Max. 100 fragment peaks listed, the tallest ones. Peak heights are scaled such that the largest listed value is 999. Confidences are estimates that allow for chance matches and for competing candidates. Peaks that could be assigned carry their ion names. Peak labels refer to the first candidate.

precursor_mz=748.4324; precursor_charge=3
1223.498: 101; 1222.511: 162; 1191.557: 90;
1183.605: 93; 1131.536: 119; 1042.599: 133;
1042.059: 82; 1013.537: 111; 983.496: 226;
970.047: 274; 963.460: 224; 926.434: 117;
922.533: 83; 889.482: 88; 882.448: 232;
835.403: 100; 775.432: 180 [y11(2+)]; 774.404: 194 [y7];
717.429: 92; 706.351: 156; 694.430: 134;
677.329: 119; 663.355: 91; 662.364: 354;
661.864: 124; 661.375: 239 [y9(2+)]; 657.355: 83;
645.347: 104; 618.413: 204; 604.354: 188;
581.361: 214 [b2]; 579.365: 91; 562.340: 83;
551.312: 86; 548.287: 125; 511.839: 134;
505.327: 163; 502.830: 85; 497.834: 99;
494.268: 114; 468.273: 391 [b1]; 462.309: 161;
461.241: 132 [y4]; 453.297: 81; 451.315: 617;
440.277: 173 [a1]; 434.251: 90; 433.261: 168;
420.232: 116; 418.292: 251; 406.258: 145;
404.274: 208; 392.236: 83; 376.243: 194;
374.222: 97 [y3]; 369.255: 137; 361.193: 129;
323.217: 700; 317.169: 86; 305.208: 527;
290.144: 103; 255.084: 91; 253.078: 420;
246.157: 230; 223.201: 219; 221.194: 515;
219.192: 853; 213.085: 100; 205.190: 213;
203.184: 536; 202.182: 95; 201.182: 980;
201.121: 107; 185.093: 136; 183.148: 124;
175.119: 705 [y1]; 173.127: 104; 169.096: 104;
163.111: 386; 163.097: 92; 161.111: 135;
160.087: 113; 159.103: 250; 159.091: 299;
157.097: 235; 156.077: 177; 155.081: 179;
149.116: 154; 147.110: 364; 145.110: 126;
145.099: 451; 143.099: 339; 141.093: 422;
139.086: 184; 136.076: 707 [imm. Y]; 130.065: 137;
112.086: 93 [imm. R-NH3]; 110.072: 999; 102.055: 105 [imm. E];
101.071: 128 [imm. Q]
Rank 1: (itraq8)-YLLIN(deam)K(itraq8)DEAISAQR
Est. probability: 60%
Precursor neutral mass: 2242.275 Da

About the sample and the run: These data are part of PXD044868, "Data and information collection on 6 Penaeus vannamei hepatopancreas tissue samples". Species: Penaeus vannamei. Experimental condition: material: hepatopancreas; treatment: white spot syndrome virus infection; time: 12 h post infection. The proteins had been digested by trypsin. The data come from Q Exactive HF.